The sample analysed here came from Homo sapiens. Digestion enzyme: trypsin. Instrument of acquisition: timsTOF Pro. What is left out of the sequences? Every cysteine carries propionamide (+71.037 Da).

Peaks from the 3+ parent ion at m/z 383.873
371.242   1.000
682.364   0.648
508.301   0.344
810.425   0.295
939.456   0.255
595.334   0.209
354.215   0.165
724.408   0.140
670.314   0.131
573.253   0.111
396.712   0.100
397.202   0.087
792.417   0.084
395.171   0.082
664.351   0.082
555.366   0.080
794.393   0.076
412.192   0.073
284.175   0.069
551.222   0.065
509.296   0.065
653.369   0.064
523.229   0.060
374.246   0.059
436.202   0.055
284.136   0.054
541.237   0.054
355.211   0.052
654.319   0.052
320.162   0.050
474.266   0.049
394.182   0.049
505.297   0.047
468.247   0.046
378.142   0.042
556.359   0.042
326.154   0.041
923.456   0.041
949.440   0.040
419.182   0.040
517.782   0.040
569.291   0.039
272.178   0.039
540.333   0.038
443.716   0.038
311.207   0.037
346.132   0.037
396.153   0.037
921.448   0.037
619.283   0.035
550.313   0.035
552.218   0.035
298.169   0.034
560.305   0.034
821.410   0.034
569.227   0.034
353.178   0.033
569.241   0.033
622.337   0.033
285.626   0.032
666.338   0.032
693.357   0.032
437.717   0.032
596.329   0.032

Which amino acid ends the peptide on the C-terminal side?
Arginine (R)

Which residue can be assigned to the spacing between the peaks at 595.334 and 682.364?
Here the gap is 87.030, a match for serine (S) with its residue mass of 87.032.

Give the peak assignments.
371.242 y3 +PVR
508.301 y4 +H
595.334 y5 +S
298.169 y5++
682.364 y6 +S
810.425 y7 +Q
468.247 b4
354.215 y3-NH3
664.351 y6-H2O
792.417 y7-H2O
396.712 y7-H2O++
397.202 y7-NH3++
921.448 y8-H2O

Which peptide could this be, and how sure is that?
PIEQSSHPVR
Est. probability: 99%

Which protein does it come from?
WD repeat-containing protein 13 (WDR13, Q9H1Z4), residues 400 to 409.